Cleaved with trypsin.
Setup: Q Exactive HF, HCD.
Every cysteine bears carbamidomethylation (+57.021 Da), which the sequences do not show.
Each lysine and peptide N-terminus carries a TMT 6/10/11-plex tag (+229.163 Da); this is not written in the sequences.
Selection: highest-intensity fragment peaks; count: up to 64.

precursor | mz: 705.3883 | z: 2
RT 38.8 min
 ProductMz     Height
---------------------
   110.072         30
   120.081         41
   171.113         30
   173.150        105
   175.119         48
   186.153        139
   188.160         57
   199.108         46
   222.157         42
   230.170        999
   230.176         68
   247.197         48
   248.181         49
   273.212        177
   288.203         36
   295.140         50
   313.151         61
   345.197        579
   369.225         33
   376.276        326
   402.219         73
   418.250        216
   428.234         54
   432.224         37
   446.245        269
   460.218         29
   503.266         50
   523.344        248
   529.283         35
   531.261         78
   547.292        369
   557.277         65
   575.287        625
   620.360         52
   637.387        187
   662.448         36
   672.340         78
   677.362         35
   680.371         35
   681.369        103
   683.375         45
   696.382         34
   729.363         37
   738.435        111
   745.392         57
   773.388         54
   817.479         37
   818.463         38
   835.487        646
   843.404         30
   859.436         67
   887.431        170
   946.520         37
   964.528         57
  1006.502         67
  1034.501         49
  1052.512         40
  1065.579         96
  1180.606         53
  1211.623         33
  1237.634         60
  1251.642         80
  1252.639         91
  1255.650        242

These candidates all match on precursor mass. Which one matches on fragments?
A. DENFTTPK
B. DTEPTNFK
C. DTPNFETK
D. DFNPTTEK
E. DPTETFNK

Option B. Matched b and y ions stand at 4 for A, 15 for B, 6 for C, 4 for D and 8 for E.

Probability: 99%
Labelled peaks: cleaved tag 230.170, y_5+ 835.487, b_3+ 575.287, b_1+ 345.197, a_3+ 547.292, y_1+ 376.276, b_2+ 446.245, y_2+ 523.344, y_5++ 418.250, y_3+ 637.387, b_6+ 887.431, y_4+ 738.435, y_7+ 1065.579, b_4+ 672.340, a_6+ 859.436, a_7+ 1006.502, b_3-H2O+ 557.277, internal PTN 313.151, y_6+ 964.528, a_5+ 745.392, b_5+ 773.388, b_2-H2O+ 428.234, y_3-NH3+ 620.360, internal PTN-H2O 295.140, b_7+ 1034.501, internal PT 199.108, imm. F 120.081, y_5-NH3+ 818.463, y_6-H2O+ 946.520, y_5-H2O+ 817.479, precursor-H2O++ 696.382, internal PT-CO 171.113, internal PTNF 460.218